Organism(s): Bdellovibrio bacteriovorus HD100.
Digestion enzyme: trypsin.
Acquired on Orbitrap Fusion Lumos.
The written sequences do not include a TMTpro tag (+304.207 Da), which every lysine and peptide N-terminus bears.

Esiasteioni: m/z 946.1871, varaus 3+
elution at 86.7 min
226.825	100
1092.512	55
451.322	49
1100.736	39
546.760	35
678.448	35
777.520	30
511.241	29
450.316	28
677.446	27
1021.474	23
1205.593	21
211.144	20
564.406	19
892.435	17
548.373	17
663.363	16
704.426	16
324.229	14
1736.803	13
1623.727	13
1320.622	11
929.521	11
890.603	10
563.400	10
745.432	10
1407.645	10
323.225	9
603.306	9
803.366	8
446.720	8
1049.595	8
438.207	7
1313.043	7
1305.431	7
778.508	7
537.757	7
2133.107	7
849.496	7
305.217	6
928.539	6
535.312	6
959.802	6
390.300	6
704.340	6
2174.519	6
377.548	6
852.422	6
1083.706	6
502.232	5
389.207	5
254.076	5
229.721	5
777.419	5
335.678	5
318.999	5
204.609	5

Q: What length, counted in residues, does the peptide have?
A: It has 20 residues.

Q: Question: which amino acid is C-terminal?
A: Lysine, written K.

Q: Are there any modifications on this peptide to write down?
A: Negative.

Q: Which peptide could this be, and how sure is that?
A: TEQNDEAIDSSELPLIVNLK - 99%

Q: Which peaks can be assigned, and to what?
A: 451.322 y1 | 564.406 y2 | 678.448 y3 | 777.520 y4 | 890.603 y5 | 1100.736 y7 | 535.312 b2 | 663.363 b3 | 777.419 b4 | 892.435 b5 | 1021.474 b6 | 1092.512 b7 | 1205.593 b8 | 1320.622 b9 | 1407.645 b10 | 1623.727 b12 | 1736.803 b13 | 1083.706 y7-17 | 211.144 int LP | 324.229 int LPL | 305.217 intact tag

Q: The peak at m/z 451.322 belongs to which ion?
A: The peak at m/z 451.322 comes from y1, that is, the last residue (K), charge 1+.

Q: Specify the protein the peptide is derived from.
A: Glycosyltransferase (Bd0713, Q6MPX5), residues 163 to 182.

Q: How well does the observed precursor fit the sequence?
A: Theoretical m/z = 946.1860, thus error = +1.1 ppm.

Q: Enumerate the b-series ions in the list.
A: b2, b3, b4, b5, b6, b7, b8, b9, b10, b12 and b13.